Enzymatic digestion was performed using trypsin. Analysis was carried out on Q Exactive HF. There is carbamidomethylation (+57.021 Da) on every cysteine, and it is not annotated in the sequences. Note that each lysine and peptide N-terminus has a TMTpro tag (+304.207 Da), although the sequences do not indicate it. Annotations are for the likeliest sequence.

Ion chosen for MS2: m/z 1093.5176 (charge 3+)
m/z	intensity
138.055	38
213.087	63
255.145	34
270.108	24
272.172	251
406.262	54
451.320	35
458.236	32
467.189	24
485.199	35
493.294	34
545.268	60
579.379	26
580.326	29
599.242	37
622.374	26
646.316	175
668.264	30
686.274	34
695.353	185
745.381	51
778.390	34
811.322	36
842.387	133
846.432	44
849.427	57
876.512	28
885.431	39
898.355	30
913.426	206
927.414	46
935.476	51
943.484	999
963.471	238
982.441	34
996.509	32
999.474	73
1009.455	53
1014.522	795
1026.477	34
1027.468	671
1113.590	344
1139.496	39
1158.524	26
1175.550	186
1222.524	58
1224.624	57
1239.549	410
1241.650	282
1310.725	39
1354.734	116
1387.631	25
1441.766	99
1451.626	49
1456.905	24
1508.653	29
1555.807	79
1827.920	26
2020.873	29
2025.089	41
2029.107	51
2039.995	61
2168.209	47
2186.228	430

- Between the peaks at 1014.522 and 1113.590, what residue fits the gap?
  For a gap of 99.068, the match is valine (V), with residue mass 99.068.

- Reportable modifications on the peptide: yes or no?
  Reportable modification: yes; oxidation on M5.

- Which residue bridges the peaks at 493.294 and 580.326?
  Difference 87.032, in line with serine (S) (residue mass 87.032).

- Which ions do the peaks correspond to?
  272.172 y2
458.236 y4
545.268 y5
646.316 y6
745.381 y7
846.432 y8
943.484 y9
1014.522 y10
1113.590 y11
1241.650 y12
1354.734 y13
1441.766 y14
1555.807 y15
1827.920 y18
2039.995 y20
406.262 b1
493.294 b2
580.326 b3
695.353 b4
842.387 b5
913.426 b6
1027.468 b7
1239.549 b9
1451.626 b11
1508.653 b12
255.145 y2-NH3
996.509 y10-H2O
1224.624 y12-NH3
963.471 y19-NH3 2+
778.390 b5-CH4SO
849.427 b6-CH4SO
1009.455 b7-H2O
1175.550 b9-CH4SO
1222.524 b9-NH3
1387.631 b11-CH4SO
2020.873 b17-NH3
885.431 a6
999.474 a7
213.087 internal PD
270.108 internal PDG
485.199 internal PDGSQ
599.242 internal PDGSQN

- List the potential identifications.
  TSSDM(ox)ANPDPDGSQNSLQVAPTVTSGEPR - 0.99

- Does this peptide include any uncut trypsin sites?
  It has none.

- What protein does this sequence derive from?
  Membrane-associated phosphatidylinositol transfer protein 1 (Pitpnm1, Q5U2N3), residues 632 to 660.